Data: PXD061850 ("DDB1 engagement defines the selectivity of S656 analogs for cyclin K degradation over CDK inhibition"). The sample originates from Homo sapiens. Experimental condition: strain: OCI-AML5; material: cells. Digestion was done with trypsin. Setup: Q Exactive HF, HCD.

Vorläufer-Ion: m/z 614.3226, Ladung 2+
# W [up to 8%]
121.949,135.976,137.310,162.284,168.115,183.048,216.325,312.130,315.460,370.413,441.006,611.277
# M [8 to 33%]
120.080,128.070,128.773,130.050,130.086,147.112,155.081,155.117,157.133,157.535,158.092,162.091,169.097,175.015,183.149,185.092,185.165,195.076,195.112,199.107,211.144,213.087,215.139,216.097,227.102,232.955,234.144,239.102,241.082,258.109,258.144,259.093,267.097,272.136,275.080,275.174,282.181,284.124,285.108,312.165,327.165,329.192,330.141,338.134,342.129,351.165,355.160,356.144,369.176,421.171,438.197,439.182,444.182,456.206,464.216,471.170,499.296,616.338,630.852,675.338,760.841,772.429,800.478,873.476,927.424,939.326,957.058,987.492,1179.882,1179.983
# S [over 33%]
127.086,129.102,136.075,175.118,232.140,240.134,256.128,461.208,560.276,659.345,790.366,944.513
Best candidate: (+26.02)-QEATLVVGGDGR
Confidence in the match: 0.90
Alternatives: none found
Calculated mass: 1226.6255 Da; Precursor error: +4.2 ppm; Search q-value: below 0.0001; Taxon: Homo sapiens
Explained peaks: y1 175.118; y2 232.140; y5 461.208; y6 560.276; y7 659.345; y8 772.429; y9 873.476; y10 944.513; b1 155.081; b2 284.124; b3 355.160; b4 456.206; y1-NH3 158.092; y3-NH3 330.141; y5-NH3 444.182; b2-NH3 267.097; b3-NH3 338.134; b4-H2O 438.197; b4-NH3 439.182; a1 127.086; a2 256.128; a3 327.165